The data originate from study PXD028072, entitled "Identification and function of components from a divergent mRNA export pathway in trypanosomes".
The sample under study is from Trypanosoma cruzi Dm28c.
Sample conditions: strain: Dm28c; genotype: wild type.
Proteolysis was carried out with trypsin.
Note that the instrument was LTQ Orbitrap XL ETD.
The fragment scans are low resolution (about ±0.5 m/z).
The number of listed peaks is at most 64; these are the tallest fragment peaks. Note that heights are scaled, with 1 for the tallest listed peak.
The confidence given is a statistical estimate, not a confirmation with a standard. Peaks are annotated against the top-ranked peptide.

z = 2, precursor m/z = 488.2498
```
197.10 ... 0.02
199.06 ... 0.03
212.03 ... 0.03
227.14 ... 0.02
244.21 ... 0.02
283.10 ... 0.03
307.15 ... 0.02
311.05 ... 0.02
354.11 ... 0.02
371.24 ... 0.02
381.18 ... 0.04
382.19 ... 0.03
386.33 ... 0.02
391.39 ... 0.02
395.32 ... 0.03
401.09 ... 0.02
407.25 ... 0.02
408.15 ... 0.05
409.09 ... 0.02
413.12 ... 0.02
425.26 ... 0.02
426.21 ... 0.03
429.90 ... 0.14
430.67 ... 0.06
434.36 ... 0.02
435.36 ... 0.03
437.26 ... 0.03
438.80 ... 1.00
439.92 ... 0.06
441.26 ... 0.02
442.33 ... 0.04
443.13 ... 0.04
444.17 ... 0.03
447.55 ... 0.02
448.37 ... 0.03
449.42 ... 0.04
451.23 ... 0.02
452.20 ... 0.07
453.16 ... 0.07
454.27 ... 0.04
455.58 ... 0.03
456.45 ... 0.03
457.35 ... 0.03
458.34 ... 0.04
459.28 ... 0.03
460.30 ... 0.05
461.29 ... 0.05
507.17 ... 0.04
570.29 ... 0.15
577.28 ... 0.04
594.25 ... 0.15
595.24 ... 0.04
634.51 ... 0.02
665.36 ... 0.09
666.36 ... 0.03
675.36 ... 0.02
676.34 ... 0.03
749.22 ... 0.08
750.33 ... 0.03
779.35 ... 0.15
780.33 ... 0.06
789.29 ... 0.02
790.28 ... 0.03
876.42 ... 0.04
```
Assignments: 197.10 is b2 | 283.10 is a3 | 307.15 is y2 | 311.05 is b3 | 408.15 is y3 | 409.09 is y3 isotope | 429.90 is y8-H2O++ | 438.80 is y8++ | 441.26 is a5 | 451.23 is b5-H2O | 452.20 is b5-NH3 | 507.17 is y4 | 577.28 is y5-NH3 | 594.25 is y5 | 595.24 is y5 isotope | 665.36 is y6 | 666.36 is y6 isotope | 779.35 is y7 | 780.33 is y7 isotope | 876.42 is y8
Putative IDs:
1) VPNASVTC(cam)K (confidence 0.99)
Explained intensity: 57%; Protein's organism: Trypanosoma cruzi; Precursor neutral mass: 974.485 Da